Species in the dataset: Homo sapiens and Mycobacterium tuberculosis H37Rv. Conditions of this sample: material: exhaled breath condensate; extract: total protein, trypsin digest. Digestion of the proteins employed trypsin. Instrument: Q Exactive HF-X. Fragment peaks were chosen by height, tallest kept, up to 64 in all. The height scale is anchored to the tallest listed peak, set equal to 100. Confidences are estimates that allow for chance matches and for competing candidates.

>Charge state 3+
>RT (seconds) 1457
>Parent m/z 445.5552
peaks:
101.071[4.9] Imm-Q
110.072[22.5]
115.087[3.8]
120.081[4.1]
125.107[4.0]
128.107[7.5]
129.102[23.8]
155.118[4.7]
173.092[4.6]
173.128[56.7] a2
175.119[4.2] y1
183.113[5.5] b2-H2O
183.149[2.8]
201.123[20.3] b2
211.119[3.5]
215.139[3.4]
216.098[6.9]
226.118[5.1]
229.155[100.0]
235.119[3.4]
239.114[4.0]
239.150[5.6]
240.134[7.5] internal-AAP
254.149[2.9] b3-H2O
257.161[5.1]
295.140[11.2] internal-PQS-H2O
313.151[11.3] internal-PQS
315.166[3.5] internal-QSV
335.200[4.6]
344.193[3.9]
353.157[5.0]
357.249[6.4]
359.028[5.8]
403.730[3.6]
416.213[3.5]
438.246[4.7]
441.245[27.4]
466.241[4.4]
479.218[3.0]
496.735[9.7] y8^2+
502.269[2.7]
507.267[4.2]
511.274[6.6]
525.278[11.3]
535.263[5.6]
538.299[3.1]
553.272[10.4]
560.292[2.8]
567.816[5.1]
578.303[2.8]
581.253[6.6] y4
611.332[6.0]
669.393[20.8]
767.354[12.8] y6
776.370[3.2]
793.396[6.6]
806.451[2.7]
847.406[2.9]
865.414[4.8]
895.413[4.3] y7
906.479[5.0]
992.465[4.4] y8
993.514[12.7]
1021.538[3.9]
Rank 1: VTAAPQSVC[Cysteinyl]ALR
Est. probability: 85%
Other contenders: other (prob. 15%)
Modifications: cysteinylation on C9
Formula: C54H95N17O18S2
Error: -3.3 ppm
Share of listed intensity explained: 29%
Bonds covered: 6 of 11
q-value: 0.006
Protein's organism: Homo sapiens
Order taken from the database: V1-T2, S7-V8, C9-L11